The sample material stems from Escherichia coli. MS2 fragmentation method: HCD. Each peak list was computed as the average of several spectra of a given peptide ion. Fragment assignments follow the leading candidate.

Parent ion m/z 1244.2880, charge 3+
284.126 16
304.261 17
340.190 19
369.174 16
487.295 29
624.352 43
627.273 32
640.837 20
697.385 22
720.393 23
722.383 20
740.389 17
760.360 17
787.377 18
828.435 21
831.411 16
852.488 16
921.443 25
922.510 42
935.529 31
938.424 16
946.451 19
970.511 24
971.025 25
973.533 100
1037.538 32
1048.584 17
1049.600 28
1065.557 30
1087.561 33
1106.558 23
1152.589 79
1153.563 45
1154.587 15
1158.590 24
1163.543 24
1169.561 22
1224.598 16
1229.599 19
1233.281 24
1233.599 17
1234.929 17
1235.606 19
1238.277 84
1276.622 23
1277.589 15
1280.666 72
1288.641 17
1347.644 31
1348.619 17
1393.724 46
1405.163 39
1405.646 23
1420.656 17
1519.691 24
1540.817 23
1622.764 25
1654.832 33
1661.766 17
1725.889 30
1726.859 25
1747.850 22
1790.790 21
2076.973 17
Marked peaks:
487.295 y4
624.352 y5
922.510 y8
1037.538 y9
1152.589 y10
1280.666 y11
640.837 y11^2
1393.724 y12
697.385 y12^2
1540.817 y13
828.435 y14^2
1726.859 y15
971.025 y17^2
1106.558 y20^2
1654.832 y29^2
1163.543 b9
1276.622 b10
1519.691 b12
760.360 b12^2
1661.766 b14
831.411 b14^2
1790.790 b15
946.451 b16^2
1169.561 b20^2
1347.644 b23^2
1405.163 b24^2
1622.764 b28^2
720.393 y6-NH3
787.377 b13-NH3^2
1238.277 prec-H2O^3
1405.646 b24^2+i
Rank 1: MYQDLIRNELNEAAETLAN(deam)FLKDDANIHAIQR (confidence 99%)
Molecular formula: C161H256N46O54S
Bond coverage: 17 of 31
From protein: Phosphoheptose isomerase (gmhA, P63224)
Residues the ladder does not order: M1-Q3, D4-E9, N11-E12, A25-I27, A29-R32